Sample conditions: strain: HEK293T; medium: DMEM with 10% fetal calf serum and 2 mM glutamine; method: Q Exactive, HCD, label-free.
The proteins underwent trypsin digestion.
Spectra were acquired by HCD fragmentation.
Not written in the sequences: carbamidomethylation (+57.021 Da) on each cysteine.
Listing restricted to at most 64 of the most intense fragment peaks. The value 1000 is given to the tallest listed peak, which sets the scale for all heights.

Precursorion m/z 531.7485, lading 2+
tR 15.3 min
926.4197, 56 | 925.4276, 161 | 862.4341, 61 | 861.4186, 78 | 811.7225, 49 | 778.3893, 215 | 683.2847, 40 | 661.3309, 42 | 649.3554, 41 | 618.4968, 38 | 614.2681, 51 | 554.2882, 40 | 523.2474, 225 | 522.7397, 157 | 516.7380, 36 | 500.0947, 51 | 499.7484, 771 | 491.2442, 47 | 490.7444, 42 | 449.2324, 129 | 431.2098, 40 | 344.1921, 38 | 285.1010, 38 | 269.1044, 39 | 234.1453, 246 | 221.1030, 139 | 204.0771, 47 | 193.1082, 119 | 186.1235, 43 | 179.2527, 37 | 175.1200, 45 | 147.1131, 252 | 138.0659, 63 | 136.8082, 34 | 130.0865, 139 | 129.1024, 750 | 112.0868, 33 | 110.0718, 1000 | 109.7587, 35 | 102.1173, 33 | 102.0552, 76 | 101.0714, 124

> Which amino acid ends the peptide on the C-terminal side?
Lysine, K.

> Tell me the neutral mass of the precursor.
By the relation M = (m/z − 1.00728) × 2, M is 1061.482 Da.

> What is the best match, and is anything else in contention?
HM(ox)ESLSQSK (firm, 99%)

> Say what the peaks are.
Q immonium 101.0714, E immonium 102.0552, H immonium 110.0718, y1-H2O+ 129.1024, y1-NH3+ 130.0865, y1+ 147.1131, b2-CH4SO+ 221.1030, y2+ 234.1453, b2+ 285.1010, y3-H2O+ 344.1921, y4+ 449.2324, precursor-CH4SO++ 499.7484, precursor-H2O++ 522.7397, b5+ 614.2681, y6+ 649.3554, b6-H2O+ 683.2847, y7+ 778.3893, y8+ 925.4276